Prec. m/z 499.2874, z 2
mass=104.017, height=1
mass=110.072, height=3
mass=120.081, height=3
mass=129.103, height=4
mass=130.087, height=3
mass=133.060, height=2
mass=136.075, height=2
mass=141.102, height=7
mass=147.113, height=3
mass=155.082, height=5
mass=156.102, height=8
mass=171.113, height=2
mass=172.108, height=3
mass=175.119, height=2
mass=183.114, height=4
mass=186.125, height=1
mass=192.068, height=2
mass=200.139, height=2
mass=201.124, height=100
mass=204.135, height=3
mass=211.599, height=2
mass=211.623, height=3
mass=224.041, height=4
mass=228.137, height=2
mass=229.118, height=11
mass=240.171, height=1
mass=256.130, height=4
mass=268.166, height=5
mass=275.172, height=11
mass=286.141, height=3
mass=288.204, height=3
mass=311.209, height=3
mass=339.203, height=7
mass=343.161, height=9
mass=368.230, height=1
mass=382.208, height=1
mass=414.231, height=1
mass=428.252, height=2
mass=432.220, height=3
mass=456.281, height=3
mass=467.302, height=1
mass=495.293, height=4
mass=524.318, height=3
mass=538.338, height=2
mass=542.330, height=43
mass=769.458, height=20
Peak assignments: 147.113 = y1; 204.135 = y2; 275.172 = y3; 542.330 = y6; 769.458 = y9; 229.118 = b2; 286.141 = b3; 343.161 = b4; 129.103 = y1-H2O; 130.087 = y1-NH3; 186.125 = y2-H2O; 428.252 = y5-NH3; 201.124 = a2; 155.082 = int(PG); 171.113 = int(IG); 228.137 = int(IGG); 268.166 = int(GIP); 339.203 = int(PGIA)
Proposed sequence: DIGGIPGIAGK, confident, 99%
Molecular formula: C44H76N12O14 | Calculated monoisotopic mass: 996.5604 Da | Mass error: -0.1 ppm | Explained intensity: 75% | Bond coverage: 7 of 10 | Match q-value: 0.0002 | Observed mass: 996.560 Da | Order taken from the database: D1-I2, P6-I8

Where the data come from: Sample origin: Bacillus subtilis subsp. subtilis str. 168. Sample details: strain: 168. Cleavage enzyme: trypsin. The spectra were recorded on Q Exactive.